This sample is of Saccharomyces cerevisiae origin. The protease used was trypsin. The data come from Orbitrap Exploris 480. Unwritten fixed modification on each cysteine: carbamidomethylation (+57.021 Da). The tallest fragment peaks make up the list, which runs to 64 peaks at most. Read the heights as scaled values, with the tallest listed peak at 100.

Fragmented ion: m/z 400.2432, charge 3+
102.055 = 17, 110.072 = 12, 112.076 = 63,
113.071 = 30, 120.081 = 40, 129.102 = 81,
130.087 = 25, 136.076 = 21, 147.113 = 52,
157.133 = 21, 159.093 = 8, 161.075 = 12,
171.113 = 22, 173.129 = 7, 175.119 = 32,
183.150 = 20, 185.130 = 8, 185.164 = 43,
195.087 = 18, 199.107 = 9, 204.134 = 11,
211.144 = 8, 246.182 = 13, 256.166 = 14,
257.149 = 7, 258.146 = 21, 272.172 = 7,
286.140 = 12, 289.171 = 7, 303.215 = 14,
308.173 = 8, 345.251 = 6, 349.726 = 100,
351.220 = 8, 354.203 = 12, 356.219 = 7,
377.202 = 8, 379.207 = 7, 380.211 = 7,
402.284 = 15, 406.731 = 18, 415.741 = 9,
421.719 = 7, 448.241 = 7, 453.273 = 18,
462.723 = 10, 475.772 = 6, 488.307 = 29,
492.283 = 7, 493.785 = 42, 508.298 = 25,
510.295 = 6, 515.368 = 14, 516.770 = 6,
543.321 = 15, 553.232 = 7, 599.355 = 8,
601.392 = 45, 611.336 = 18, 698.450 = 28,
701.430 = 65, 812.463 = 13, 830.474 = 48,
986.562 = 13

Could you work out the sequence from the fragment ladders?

The precursor is at m/z 400.2432, its charge is 3+, and its neutral mass is 1197.708 Da.

y series read C-terminus first; origin at water plus a proton (19.018):
y1 175.119: +156.101 = R
y2 303.215: +128.096 = K
y3 402.284: +99.069 = V
y4 515.368: +113.084 = L/I
y 701.430: +186.062 = a gap consistent with W, or A + D, or E + G
y 830.474: +129.044 = E
y 986.562: +156.088 = a gap consistent with R, or G + V
The gap from the last y ion to the whole peptide (MH+) is 212.15, which corresponds to a gap consistent with L/I + V

The steps fix [gap 212.15][gap 156.088]E[gap 186.062]LVKR, where a mass stands for residues that they leave open. Leu and Ile weigh the same, so both are written L.

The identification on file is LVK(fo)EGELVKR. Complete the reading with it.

212.15: LV, 212.152 by calculation
156.088: K(fo), 156.090 by calculation
186.062: GE, 186.064 by calculation
The peptide's calculated mass is 1197.708 Da.

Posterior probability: 90%
Annotated peaks: imm E (102.055), y1+ (175.119), b3++ (185.130), a2+ (185.164), y2+ (303.215), y6++ (351.220), y3+ (402.284), y7-H2O++ (406.731), y7++ (415.741), y8++ (493.785), y4+ (515.368), y9++ (543.321), y6+ (701.430), y7-H2O+ (812.463), y7+ (830.474), y8+ (986.562)